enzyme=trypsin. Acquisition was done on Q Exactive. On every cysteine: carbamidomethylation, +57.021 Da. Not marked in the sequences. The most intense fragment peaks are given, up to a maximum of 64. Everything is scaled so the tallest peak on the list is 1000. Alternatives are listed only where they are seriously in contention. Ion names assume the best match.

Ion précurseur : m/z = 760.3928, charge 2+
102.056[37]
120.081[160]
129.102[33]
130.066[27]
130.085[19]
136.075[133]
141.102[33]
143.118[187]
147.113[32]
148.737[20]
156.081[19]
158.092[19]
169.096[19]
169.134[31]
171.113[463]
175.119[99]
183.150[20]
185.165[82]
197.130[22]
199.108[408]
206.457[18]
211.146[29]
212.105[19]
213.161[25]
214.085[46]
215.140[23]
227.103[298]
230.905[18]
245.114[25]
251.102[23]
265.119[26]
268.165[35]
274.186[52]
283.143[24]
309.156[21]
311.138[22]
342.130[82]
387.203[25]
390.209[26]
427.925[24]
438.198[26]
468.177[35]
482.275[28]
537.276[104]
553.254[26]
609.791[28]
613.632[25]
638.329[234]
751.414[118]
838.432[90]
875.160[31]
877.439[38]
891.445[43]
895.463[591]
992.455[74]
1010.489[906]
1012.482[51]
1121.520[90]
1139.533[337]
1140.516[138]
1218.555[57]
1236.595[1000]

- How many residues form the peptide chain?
  It has 15 residues.

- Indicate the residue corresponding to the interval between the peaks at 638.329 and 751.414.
  The residue mass of leucine or isoleucine (L/I) is 113.084, which matches the gap of 113.085.

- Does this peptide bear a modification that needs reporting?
  Yes. To report: deamidation on N6.

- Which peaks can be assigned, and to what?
  175.119 y1 +R, 390.209 y4 +SGA, 537.276 y5 +F, 638.329 y6 +T, 751.414 y7 +I, 895.463 y9 +GS, 1010.489 y10 +N(deam), 1139.533 y11 +E, 1236.595 y12 +P, 171.113 b2 +VA, 158.092 y1-17, 1121.520 y11-18, 609.791 y12-18(2+), 143.118 a2, 183.150 internal LP-28, 197.130 internal IT-18, 199.108 internal PE-28, 211.146 internal LP, 215.140 internal IT, 227.103 internal PE, 342.130 internal PEN(deam), 102.056 E immonium, 120.081 F immonium

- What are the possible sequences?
  VALPEN(deam)GSITFSGAR
Est. probability: 0.99